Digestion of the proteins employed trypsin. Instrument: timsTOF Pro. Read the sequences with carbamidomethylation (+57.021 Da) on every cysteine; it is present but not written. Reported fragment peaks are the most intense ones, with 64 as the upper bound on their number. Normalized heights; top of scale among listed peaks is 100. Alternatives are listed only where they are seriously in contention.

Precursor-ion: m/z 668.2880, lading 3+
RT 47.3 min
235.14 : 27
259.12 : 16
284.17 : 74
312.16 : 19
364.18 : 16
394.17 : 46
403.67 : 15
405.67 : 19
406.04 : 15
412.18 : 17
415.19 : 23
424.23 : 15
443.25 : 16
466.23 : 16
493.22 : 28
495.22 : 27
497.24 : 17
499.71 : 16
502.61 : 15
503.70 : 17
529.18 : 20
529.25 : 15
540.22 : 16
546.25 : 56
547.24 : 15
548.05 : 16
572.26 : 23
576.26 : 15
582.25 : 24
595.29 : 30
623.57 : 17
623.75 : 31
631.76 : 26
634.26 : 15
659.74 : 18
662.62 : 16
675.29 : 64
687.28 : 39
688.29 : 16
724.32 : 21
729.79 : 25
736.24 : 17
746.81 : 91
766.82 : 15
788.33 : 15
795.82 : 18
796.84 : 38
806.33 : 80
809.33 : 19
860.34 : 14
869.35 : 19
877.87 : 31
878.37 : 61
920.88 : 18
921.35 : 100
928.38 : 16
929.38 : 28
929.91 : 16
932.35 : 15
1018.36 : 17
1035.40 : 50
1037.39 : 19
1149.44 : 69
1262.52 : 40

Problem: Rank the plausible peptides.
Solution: FTYVTELNNDMEMMHK, probability 0.99

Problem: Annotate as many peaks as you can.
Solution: y_2 at 284.17, y_4 at 546.25, y_5 at 675.29, y_6 at 806.33, y_6²⁺ at 403.67, y_7 at 921.35, y_8 at 1035.40, y_9 at 1149.44, y_10 at 1262.52, y_10²⁺ at 631.76, y_12²⁺ at 746.81, y_14²⁺ at 877.87, b_3 at 412.18, y_8-NH3 at 1018.36, y_11-H2O²⁺ at 687.28, y_14-NH3²⁺ at 869.35, b_3-H2O at 394.17, int TYV at 364.18, int VTEL at 443.25, int YVTE at 493.22, int EMMH at 529.18, y_14²⁺ isotope at 878.37

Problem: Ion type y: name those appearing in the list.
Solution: y2, y4, y5, y6, y7, y8, y9, y10, y12 and y14.